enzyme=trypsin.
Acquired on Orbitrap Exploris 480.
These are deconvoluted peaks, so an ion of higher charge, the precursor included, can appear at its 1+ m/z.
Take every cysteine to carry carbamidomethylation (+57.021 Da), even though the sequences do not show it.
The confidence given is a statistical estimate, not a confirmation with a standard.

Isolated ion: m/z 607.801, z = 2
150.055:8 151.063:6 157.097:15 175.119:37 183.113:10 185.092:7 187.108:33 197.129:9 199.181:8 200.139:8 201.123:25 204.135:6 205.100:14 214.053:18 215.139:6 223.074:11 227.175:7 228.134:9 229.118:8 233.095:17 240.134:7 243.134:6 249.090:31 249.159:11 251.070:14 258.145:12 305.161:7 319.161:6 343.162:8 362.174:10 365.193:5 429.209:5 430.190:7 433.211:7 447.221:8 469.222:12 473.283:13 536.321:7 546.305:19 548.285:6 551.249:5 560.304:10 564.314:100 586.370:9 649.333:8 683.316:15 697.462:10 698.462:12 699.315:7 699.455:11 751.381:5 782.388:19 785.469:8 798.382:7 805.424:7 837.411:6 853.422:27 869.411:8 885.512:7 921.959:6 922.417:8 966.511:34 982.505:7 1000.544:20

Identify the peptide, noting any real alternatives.
TM[Oxidation]LAVVDYMR
Match probability: 99%

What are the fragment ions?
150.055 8 none
151.063 6 none
157.097 15 none
175.119 37 y1
183.113 10 none
185.092 7 b2-CH4SO
187.108 33 none
197.129 9 none
199.181 8 none
200.139 8 none
201.123 25 none
204.135 6 none
205.100 14 none
214.053 18 none
215.139 6 none
223.074 11 none
227.175 7 none
228.134 9 none
229.118 8 none
233.095 17 none
240.134 7 none
243.134 6 none
249.090 31 b2
249.159 11 none
251.070 14 none
258.145 12 none
305.161 7 none
319.161 6 none
343.162 8 none
362.174 10 b3
365.193 5 none
429.209 5 none
430.190 7 none
433.211 7 b4
447.221 8 none
469.222 12 y3
473.283 13 none
536.321 7 none
546.305 19 none
548.285 6 none
551.249 5 none
560.304 10 none
564.314 100 none
586.370 9 none
649.333 8 none
683.316 15 y5
697.462 10 none
698.462 12 none
699.315 7 none
699.455 11 none
751.381 5 none
782.388 19 y6
785.469 8 none
798.382 7 none
805.424 7 none
837.411 6 none
853.422 27 y7
869.411 8 none
885.512 7 none
921.959 6 none
922.417 8 none
966.511 34 y8
982.505 7 none
1000.544 20 none

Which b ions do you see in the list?
b2, b3 and b4.

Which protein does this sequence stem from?
Serine-protein kinase ATM (ATM, Q13315), residues 1908 to 1917.

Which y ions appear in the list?
y1, y3, y5, y6, y7 and y8.